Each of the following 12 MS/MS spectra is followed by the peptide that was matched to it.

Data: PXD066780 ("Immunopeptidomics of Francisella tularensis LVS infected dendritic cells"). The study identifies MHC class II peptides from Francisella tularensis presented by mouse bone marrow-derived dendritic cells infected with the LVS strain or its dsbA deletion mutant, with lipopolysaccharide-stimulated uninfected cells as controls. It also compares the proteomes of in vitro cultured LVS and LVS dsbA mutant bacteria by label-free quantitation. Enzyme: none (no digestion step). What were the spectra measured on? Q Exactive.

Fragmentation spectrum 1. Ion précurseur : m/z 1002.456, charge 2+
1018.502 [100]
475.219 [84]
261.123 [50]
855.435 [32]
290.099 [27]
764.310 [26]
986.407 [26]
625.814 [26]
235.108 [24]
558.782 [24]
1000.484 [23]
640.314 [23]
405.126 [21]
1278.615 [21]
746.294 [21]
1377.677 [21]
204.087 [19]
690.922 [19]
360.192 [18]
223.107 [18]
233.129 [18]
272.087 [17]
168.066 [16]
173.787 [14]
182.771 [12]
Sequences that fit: {"VPKHEYTYPYVDSSDFG": "90%"}
Protein: Sprouty-related, EVH1 domain-containing protein 2 (Spred2, Q924S7)
Observed mass: 2002.897 Da
Assignments: {"y2": 223.107, "int. DSS-H2O": 272.087, "int. DSS": 290.099, "int. PYV": 360.192, "int. DSSD": 405.126, "int. PYVD": 475.219, "b7": 855.435, "y9": 986.407, "b8-H2O": 1000.484, "b8": 1018.502, "b10": 1278.615, "b11": 1377.677}

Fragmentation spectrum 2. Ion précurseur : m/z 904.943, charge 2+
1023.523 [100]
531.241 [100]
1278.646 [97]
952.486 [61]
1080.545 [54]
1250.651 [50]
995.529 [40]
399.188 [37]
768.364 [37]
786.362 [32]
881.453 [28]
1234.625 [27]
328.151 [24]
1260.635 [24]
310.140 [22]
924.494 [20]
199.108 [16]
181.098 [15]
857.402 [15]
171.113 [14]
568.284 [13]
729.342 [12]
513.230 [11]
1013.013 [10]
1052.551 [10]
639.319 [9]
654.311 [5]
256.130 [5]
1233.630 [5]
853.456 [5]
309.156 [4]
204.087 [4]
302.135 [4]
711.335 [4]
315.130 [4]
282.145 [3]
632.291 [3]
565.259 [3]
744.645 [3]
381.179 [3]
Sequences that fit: {"NPRAEAELAAGPTPTEAN": "99%"}
Protein: Raftlin (Rftn1, Q6A0D4)
Observed mass: 1807.871 Da
Assignments: {"int. PT-CO": 171.113, "int. PT-H2O": 181.098, "int. PT": 199.108, "int. GPT": 256.130, "int. TEA": 302.135, "int. PTE-H2O": 310.140, "y3-H2O": 315.130, "int. PTE": 328.151, "int. PTEA": 399.188, "y5-H2O": 513.230, "y5": 531.241, "b5": 568.284, "y6": 632.291, "b6": 639.319, "y7-H2O": 711.335, "y7": 729.342, "b7": 768.364, "y8": 786.362, "a8": 853.456, "y9": 857.402, "b8": 881.453, "a9": 924.494, "b9": 952.486, "a10": 995.529, "b10": 1023.523, "a11": 1052.551, "b11": 1080.545, "a13": 1250.651, "b13-H2O": 1260.635, "b13": 1278.646}

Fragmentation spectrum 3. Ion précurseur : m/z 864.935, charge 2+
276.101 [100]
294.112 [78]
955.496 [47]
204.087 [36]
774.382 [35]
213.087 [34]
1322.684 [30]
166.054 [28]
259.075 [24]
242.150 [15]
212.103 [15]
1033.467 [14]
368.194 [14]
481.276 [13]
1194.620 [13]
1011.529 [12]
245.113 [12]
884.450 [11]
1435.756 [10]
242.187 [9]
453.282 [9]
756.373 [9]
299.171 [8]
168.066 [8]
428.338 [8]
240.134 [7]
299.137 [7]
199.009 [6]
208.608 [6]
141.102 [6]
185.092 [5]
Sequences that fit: {"LKTGSAYYAPAAAGIQM[+15.9949]": "90%"}
Protein: Malate dehydrogenase (mdh, Q2A3K7)
Observed mass: 1727.855 Da
Assignments: {"y1": 166.054, "int. APA": 240.134, "int. IQ": 242.150, "b2": 242.187, "y2-H2O": 276.101, "y2": 294.112, "int. GIQ": 299.171, "int. PAAAG": 368.194, "int. PAAAGI": 481.276, "y8": 774.382, "b8": 884.450, "b9": 955.496, "b12": 1194.620, "b14": 1322.684, "b15": 1435.756}

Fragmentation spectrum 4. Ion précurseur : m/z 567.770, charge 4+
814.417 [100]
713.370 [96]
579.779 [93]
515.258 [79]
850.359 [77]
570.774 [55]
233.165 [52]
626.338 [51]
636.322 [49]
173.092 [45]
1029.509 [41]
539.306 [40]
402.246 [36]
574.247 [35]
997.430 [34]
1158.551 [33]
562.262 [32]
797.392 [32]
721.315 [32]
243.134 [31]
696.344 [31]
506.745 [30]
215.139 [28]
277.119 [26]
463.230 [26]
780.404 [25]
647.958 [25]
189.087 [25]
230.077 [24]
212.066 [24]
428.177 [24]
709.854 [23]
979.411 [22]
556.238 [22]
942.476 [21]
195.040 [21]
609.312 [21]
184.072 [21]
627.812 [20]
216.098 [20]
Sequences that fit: {"DNSKEFEFIESQTSSHRIN": "99%"}
Protein: C-type lectin domain family 7 member A (Clec7a, Q6QLQ4)
Observed mass: 2267.051 Da
Assignments: {"int. TS": 189.087, "b2-H2O": 212.066, "int. IE-CO": 215.139, "int. SQ": 216.098, "b2": 230.077, "int. IE": 243.134, "int. EF": 277.119, "y3": 402.246, "b4-NH3": 428.177, "y8-NH3++": 463.230, "y9-NH3++": 506.745, "y9++": 515.258, "y4": 539.306, "b5-H2O": 556.238, "y10-H2O++": 570.774, "b5": 574.247, "y10++": 579.779, "y5-NH3": 609.312, "y5": 626.338, "y11-NH3++": 627.812, "y11++": 636.322, "y6-NH3": 696.344, "y12++": 709.854, "y6": 713.370, "b6": 721.315, "y7-NH3": 797.392, "y7": 814.417, "b7": 850.359, "y8": 942.476, "b8-H2O": 979.411, "b8": 997.430, "y9": 1029.509, "y10": 1158.551}

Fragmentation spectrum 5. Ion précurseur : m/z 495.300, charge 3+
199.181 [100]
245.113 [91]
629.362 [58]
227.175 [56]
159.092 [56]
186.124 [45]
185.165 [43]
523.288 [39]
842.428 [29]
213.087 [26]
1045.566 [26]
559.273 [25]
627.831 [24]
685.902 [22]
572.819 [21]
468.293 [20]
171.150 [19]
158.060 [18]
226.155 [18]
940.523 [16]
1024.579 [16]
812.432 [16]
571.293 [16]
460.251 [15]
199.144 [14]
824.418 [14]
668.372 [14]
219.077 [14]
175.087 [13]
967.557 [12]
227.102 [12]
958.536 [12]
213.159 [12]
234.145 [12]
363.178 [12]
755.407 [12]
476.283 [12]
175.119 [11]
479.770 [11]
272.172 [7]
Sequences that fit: {"ILLVSGPKVSQAGKS": "90%"}
Protein: Sialic acid-binding Ig-like lectin 5 (Siglec5, Q920G3)
Observed mass: 1482.878 Da
Assignments: {"a2": 199.181, "b2": 227.175, "y2": 234.145, "y10++": 479.770, "y11++": 523.288, "y12++": 572.819, "y13++": 629.362, "y14++": 685.902, "y10-H2O": 940.523, "y10": 958.536, "y11": 1045.566}

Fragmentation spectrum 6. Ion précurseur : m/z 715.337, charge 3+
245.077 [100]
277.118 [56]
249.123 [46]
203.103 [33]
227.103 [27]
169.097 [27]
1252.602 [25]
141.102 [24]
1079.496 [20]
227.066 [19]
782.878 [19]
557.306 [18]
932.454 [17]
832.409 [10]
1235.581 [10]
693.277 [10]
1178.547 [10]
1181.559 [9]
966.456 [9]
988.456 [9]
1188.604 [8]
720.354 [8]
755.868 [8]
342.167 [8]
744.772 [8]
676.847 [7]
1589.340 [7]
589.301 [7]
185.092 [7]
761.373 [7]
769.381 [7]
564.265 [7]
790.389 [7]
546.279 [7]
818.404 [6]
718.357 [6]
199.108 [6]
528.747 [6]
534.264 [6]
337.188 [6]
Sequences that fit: {"APSEERVYM[+15.9949]VGKANSVFED": "90%"}
Protein: Renin receptor (Atp6ap2, Q9CYN9)
Observed mass: 2142.989 Da
Assignments: {"a2": 141.102, "b2": 169.097, "y2-H2O": 245.077, "y6-NH3": 693.277, "b7": 769.381, "b15++": 818.404, "b8": 932.454, "y9": 966.456, "y17++": 988.456, "b9": 1079.496, "b10": 1178.547, "b11": 1235.581}

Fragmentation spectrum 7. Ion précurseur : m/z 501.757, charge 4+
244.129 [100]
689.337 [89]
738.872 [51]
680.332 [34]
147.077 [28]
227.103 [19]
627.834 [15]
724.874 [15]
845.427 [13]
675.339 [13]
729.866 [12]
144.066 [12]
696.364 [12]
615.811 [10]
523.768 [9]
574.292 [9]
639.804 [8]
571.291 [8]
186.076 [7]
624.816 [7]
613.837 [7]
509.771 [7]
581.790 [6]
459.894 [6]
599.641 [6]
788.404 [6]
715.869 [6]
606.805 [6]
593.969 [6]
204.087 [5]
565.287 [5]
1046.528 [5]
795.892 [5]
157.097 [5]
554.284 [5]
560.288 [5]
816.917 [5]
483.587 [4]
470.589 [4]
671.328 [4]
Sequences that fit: {"VGAGHFRSPHTTEVVGGAPQ": "99%"}
Protein: Integrin alpha-4 (Itga4, Q00651)
Observed mass: 2002.999 Da
Assignments: {"y1": 147.077, "b2": 157.097, "y2-NH3": 227.103, "y2": 244.129, "b13+++": 459.894, "b10++": 523.768, "b11-H2O++": 565.287, "b11++": 574.292, "b12-H2O++": 615.811, "b12++": 624.816, "b13-H2O++": 680.332, "b13++": 689.337, "b14-H2O++": 729.866, "b14++": 738.872, "b15++": 788.404, "b16++": 816.917, "b17++": 845.427, "b10": 1046.528}

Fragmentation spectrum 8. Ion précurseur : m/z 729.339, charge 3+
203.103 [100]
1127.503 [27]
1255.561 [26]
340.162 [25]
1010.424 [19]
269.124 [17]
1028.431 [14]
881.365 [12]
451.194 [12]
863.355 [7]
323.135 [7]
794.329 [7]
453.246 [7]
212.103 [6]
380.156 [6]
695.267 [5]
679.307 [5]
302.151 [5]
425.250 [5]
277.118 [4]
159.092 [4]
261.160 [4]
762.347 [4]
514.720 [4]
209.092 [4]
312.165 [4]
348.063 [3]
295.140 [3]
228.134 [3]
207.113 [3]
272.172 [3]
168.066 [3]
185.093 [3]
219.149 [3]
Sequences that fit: {"DPEDHTVSFVQPNGAIFEPS": "90%"}
Protein: Platelet glycoprotein 4 (Cd36, Q08857)
Observed mass: 2184.995 Da
Assignments: {"a2": 185.093, "y2": 203.103, "int. PN": 212.103, "int. VQ": 228.134, "int. IF": 261.160, "int. PNG": 269.124, "int. FE": 277.118, "int. QPN": 340.162, "int. PNGAI": 453.246, "b9++": 514.720, "int. PEDHTV": 679.307, "b6": 695.267, "b14++": 762.347, "b7": 794.329, "b8-H2O": 863.355, "b8": 881.365, "b9-H2O": 1010.424, "b9": 1028.431, "b10": 1127.503, "b11": 1255.561}

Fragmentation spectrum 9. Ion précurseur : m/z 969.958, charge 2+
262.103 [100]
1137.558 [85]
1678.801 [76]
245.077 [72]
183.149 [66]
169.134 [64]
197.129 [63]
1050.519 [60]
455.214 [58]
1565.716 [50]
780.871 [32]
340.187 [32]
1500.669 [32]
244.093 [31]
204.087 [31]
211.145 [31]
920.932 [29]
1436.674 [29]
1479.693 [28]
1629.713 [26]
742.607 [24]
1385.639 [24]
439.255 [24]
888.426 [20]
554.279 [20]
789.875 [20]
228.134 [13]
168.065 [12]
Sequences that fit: {"VPLEDTM[+15.9949]SPRTSFTVQD": "99%"}
Protein: Interleukin-6 receptor subunit beta (Il6st, Q00560)
Observed mass: 1937.901 Da
Assignments: {"a2": 169.134, "int. PL-CO": 183.149, "b2": 197.129, "int. PL": 211.145, "int. VQ": 228.134, "y2-H2O": 244.093, "y2-NH3": 245.077, "y2": 262.103, "int. PLE": 340.187, "b4": 439.255, "int. PLED": 455.214, "b5": 554.279, "b14-H2O++": 780.871, "b14++": 789.875, "y9": 1050.519, "y10": 1137.558, "y12": 1385.639, "y13-CH4SO": 1436.674, "y13": 1500.669, "y14-CH4SO": 1565.716, "y14": 1629.713, "y15-CH4SO": 1678.801}

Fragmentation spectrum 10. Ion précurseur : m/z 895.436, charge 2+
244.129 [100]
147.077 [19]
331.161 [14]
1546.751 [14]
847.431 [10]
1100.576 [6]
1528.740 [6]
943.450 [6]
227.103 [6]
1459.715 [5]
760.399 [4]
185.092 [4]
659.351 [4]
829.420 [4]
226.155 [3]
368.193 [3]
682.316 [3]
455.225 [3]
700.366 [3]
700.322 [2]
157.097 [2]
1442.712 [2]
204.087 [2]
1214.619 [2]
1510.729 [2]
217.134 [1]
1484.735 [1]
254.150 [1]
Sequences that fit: {"FPKTNATSPGVNSSASPQ": "90%"}
Protein: SLIT-ROBO Rho GTPase-activating protein 2 (Srgap2, Q91Z67)
Observed mass: 1788.857 Da
Assignments: {"y1": 147.077, "int. GV": 157.097, "int. SP": 185.092, "a2": 217.134, "int. PK": 226.155, "y2-NH3": 227.103, "y2": 244.129, "int. PGV": 254.150, "y3": 331.161, "int. PGVN": 368.193, "int. PGVNS": 455.225, "b6": 659.351, "b7": 760.399, "b8-H2O": 829.420, "b8": 847.431, "y10": 943.450, "b11": 1100.576, "b12": 1214.619, "b15": 1459.715, "b16-H2O": 1528.740, "b16": 1546.751}

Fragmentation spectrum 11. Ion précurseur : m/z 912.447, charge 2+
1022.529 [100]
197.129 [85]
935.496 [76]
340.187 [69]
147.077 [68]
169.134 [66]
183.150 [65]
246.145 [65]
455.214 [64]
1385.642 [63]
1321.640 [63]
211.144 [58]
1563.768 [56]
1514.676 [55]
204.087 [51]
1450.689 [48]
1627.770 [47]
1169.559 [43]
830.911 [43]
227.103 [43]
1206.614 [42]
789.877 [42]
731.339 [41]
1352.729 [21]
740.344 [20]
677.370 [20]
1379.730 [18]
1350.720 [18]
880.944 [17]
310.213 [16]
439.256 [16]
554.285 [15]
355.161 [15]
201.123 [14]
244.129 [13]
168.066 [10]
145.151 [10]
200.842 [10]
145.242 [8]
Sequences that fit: {"VPLEDTM[+15.9949]SPRTSFTVQ": "99%"}
Protein: Interleukin-6 receptor subunit beta (Il6st, Q00560)
Observed mass: 1822.879 Da
Assignments: {"y1": 147.077, "a2": 169.134, "int. PL-CO": 183.150, "b2": 197.129, "int. TV": 201.123, "int. PL": 211.144, "y2": 246.145, "b3": 310.213, "int. PLE": 340.187, "b4": 439.256, "int. PLED": 455.214, "b5": 554.285, "b14++": 789.877, "y8": 935.496, "y9": 1022.529, "y10": 1169.559, "y11-CH4SO": 1206.614, "y12-CH4SO": 1321.640, "y12": 1385.642, "y13-CH4SO": 1450.689, "y13": 1514.676, "y14-CH4SO": 1563.768, "y14": 1627.770}

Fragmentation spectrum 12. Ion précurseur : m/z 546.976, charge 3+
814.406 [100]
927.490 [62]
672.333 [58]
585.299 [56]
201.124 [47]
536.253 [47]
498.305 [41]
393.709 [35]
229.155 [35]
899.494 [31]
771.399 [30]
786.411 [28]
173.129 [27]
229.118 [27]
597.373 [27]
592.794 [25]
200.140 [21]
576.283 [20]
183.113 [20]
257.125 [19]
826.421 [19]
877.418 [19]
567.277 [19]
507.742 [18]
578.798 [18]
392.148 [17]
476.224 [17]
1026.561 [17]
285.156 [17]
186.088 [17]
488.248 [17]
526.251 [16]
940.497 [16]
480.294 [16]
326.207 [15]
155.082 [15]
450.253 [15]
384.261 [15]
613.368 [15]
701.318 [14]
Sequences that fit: {"LDETRQAIVNAAKLP": "90%"}
Protein: Copine-3 (Cpne3, Q8BT60)
Observed mass: 1637.906 Da
Assignments: {"a2": 201.124, "b2": 229.118, "y2": 229.155, "int. NAA": 257.125, "int. VNA": 285.156, "int. AAKL": 384.261, "y6": 613.368, "a7": 786.411, "b7": 814.406, "a8": 899.494, "b8": 927.490, "b9": 1026.561}